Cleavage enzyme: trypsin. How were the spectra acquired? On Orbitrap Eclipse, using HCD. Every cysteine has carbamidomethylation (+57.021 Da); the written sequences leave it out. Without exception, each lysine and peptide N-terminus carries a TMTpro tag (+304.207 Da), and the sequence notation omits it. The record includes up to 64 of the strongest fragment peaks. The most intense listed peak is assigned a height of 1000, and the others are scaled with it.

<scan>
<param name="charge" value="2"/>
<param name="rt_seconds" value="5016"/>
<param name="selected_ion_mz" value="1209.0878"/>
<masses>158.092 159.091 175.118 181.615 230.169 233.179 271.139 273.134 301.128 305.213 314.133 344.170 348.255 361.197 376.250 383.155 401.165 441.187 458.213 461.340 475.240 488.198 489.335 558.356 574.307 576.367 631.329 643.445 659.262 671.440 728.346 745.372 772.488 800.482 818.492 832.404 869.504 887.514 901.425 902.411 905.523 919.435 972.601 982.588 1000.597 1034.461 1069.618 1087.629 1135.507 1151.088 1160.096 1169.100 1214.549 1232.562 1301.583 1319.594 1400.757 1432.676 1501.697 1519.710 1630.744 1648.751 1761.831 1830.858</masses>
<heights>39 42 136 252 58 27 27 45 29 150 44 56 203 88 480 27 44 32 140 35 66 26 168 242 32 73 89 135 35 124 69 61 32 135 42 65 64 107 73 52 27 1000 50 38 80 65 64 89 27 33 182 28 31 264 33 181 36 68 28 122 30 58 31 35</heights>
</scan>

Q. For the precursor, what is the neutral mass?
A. The m/z less the proton mass (1.00728), all multiplied by 2, is 2416.161 Da.

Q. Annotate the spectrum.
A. 158.09 y1-17 | 159.09 immonium W | 175.12 y1 | 271.14 NGV internal | 273.13 NW-28 internal | 301.13 NW internal | 305.21 intact tag | 314.13 PTD internal | 344.17 y2-17 | 348.26 a1 | 361.20 y2 | 376.25 b1 | 401.17 SPTD internal | 458.21 y3-17 | 461.34 a2 | 475.24 y3 | 488.20 PTDSS internal | 489.34 b2 | 558.36 b3-98 | 574.31 y4 | 631.33 y5 | 671.44 b4-98 | 728.35 y6-17 | 745.37 y6 | 800.48 b5-98 | 832.40 y7 | 887.51 b6-98 | 901.43 y8-18 | 902.41 y8-17 | 919.44 y8 | 1000.60 b7-98 | 1034.46 y9 | 1087.63 b8-98 | 1135.51 y10 | 1160.10 p-98^2+ | 1214.55 y11-18 | 1232.56 y11 | 1301.58 y12-18 | 1319.59 y12 | 1400.76 b11-98 | 1432.68 y13 | 1501.70 y14-18 | 1519.71 y14 | 1630.74 y15-18 | 1648.75 y15 | 1761.83 y16 | 1830.86 y17-98

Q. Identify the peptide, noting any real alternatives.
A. ALS[+79.9663]IESLSPTDSSNGVNWR [98%]

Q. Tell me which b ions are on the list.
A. b1 and b2.

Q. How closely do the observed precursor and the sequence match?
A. m/z calculated: 1209.0871. Resulting error: +0.6 ppm.

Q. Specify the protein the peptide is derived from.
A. StAR-related lipid transfer protein 13 (STARD13, Q9Y3M8), residues 409 to 427.